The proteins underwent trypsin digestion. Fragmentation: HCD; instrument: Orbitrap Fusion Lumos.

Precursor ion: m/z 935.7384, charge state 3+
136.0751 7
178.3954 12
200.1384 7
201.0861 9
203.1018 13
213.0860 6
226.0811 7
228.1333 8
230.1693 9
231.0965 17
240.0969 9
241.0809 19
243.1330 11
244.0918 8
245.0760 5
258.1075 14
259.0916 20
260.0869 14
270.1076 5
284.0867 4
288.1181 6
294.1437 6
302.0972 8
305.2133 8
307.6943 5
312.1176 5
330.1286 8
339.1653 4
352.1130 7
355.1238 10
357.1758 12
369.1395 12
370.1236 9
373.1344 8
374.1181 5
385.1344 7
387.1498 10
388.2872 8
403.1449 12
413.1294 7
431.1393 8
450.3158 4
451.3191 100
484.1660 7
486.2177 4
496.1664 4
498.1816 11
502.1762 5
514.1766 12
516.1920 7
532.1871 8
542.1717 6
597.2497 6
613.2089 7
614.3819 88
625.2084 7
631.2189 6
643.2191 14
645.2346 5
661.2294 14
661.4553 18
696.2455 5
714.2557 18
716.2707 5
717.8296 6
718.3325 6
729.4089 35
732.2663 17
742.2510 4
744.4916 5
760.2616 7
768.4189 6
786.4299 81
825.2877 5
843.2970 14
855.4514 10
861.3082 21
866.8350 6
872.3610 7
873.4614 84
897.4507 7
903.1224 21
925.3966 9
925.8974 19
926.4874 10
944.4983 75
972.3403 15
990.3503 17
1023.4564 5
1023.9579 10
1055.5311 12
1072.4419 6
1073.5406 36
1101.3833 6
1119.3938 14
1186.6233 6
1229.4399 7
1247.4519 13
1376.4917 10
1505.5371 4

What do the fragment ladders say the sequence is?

Precursor: m/z 935.7384; charge: 3+; neutral mass: 2804.193 Da.

Here is the y series, read from the C-terminus and starting from water plus a proton (19.018):
y1 451.3191: +432.3013 = K(+304.21)
y2 614.3819: +163.0628 = Y
y3 729.4089: +115.0270 = D
y4 786.4299: +57.0210 = G
y5 873.4614: +87.0315 = S
y6 944.4983: +71.0369 = A
y7 1073.5406: +129.0423 = E
y8 1186.6233: +113.0827 = L/I
Intact peptide (MH+) less the final y ion: 1618.58 = an unresolved gap

Here is the b series, read from the N-terminus and starting from a proton (1.007):
b2 231.0965: +230.0892 = maybe E + T, or M + V; order not shown
b3 288.1181: +57.0216 = G
b4 403.1449: +115.0268 = D
b5 532.1871: +129.0422 = E
b6 661.2294: +129.0423 = E
b7 732.2663: +71.0369 = A
b8 861.3082: +129.0419 = E
b9 990.3503: +129.0421 = E
b10 1119.3938: +129.0435 = E
b11 1247.4519: +128.0581 = Q
b12 1376.4917: +129.0398 = E
b13 1505.5371: +129.0454 = E

From b 1505.5371, y 1186.6233 and the neutral mass: 114.05 = N

These singly charged ions give only part of the sequence: <230.0892>GDEEAEEEQEENLEASGDYK(tmtpro). Mass does not tell L from I, so L stands for either.

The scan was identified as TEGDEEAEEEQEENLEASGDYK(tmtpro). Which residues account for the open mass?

Gap 230.0892 -> TE (230.090)
Its calculated mass is 2804.196 Da, and the precursor gives 2804.193.

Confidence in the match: 99%
Assignments:
451.3191 y1
614.3819 y2
873.4614 y5
786.4299 y4
944.4983 y6
1073.5406 y7
729.4089 y3
861.3082 b8
259.0916 internal EE
241.0809 internal EE-H2O
714.2557 b7-H2O
990.3503 b9
231.0965 b2
732.2663 b7
972.3403 b9-H2O
843.2970 b8-H2O
258.1075 internal EQ
643.2191 b6-H2O
260.0869 internal SGD
661.2294 b6
1119.3938 b10
1247.4519 b11
203.1018 a2
514.1766 b5-H2O
369.1395 internal EEQ-H2O
403.1449 b4
1055.5311 y7-H2O
357.1758 internal ENL
243.1330 internal LE
926.4874 y6-H2O
387.1498 internal EEQ
355.1238 internal EEN-H2O
855.4514 y5-H2O
1376.4917 b12
240.0969 internal EQ-H2O
201.0861 internal EA
302.0972 internal EGD
532.1871 b5
244.0918 internal EN
431.1393 internal EGDE
305.2133 whole tag
228.1333 internal NL
330.1286 internal EEA
373.1344 internal EEN
200.1384 internal NL-CO
136.0751 imm Y
516.1920 internal EEEQ
385.1344 b4-H2O
226.0811 internal EN-H2O
1229.4399 b11-H2O
1186.6233 y8
213.0860 b2-H2O
288.1181 b3
1101.3833 b10-H2O
768.4189 y4-H2O
245.0760 internal DE
312.1176 internal EEA-H2O
307.6943 y2++
270.1076 b3-H2O
374.1181 internal DEE
486.2177 internal EENL
1505.5371 b13
284.0867 internal EGD-H2O
339.1653 internal ENL-H2O